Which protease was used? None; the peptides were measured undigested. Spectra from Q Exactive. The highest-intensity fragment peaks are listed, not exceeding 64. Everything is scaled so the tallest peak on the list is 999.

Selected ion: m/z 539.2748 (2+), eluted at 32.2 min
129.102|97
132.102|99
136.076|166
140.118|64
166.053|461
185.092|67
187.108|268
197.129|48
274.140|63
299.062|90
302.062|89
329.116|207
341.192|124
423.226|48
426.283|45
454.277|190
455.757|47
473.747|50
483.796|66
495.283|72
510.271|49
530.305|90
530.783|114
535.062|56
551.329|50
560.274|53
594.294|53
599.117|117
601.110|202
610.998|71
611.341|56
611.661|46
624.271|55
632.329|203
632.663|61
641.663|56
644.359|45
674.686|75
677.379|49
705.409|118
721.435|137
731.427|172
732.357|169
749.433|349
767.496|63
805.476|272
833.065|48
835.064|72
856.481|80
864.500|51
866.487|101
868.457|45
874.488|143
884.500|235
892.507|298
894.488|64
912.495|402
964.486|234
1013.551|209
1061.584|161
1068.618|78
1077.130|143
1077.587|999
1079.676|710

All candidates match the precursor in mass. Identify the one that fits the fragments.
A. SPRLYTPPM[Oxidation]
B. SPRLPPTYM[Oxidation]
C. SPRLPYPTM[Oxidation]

B, sequence SPRLPPTYM[Oxidation]. b and y ion matches: 6 for A, 9 for B and 7 for C.

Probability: 99%
Assigned peaks:
- y1, 166.053
- y2, 329.116
- y5, 624.271
- b2, 185.092
- b3, 341.192
- b4, 454.277
- b5, 551.329
- b7, 749.433
- b8, 912.495
- y5-64, 560.274
- b7-18, 731.427
- b8-18, 894.488
- a4, 426.283
- a7, 721.435
- a8, 884.500
- Imm-Y, 136.076